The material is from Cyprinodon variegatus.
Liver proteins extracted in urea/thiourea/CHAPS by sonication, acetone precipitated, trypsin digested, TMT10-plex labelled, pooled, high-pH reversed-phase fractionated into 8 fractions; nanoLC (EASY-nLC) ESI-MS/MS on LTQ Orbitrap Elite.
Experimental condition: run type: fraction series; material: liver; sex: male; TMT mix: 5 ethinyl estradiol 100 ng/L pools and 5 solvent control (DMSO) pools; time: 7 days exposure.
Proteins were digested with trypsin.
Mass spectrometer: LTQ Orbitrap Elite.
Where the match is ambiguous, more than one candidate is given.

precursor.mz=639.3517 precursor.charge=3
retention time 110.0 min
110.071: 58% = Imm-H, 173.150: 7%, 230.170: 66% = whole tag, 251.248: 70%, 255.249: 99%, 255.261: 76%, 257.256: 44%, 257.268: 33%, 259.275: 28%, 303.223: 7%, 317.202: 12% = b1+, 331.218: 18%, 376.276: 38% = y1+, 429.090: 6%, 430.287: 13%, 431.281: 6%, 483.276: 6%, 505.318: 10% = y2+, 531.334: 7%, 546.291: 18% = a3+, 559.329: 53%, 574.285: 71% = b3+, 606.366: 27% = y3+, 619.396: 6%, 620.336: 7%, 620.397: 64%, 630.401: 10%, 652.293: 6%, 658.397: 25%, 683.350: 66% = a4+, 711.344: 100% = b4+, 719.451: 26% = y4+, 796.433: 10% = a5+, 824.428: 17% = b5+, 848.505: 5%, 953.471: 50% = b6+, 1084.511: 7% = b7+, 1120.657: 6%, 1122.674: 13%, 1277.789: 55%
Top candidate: (tmt)-SPC(cam)HIEMILTEK(tmt)
Estimated probability: 0.99
Next best: none close
Modifications: a TMT 6/10/11-plex tag on the N-terminus, carbamidomethylation on C3 and a TMT 6/10/11-plex tag on K12
Share of listed intensity explained: 46%
Precursor neutral mass: 1915.033 Da
Residues the ladder does not order: P2-C3